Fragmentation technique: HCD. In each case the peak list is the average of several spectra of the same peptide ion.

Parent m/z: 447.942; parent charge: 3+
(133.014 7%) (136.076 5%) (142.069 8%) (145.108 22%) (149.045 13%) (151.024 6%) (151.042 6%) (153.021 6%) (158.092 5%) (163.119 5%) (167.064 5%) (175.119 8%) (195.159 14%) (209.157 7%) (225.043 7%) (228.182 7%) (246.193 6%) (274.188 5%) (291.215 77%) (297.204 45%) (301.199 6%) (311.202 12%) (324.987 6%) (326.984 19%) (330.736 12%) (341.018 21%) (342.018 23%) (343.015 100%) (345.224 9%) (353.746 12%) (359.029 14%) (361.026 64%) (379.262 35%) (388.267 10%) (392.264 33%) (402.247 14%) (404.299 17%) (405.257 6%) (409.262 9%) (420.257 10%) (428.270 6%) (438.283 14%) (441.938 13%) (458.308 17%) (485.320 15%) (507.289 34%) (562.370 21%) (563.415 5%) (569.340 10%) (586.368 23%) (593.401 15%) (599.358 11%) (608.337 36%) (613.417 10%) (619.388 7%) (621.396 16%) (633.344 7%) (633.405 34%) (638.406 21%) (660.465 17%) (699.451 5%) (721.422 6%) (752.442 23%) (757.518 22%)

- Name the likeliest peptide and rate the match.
  [+144.1021]-K[+144.1021]GFLTSEK[+144.1021], very high, 99%

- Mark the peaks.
  291.215  y1
420.257  y2
507.289  y3
608.337  y4
721.422  y5
209.157  b1²⁺
621.396  b3
311.202  b3²⁺
274.188  y1-NH3
402.247  y2-H2O
409.262  b5-H2O²⁺
593.401  a3
441.938  precursor-H2O³⁺
145.108  tag ion

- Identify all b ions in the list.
  b1 and b3.

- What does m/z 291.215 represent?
  You are looking at y1 at m/z 291.215, which corresponds to the last residue (K), charge 1+.

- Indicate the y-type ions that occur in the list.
  y1, y2, y3, y4 and y5.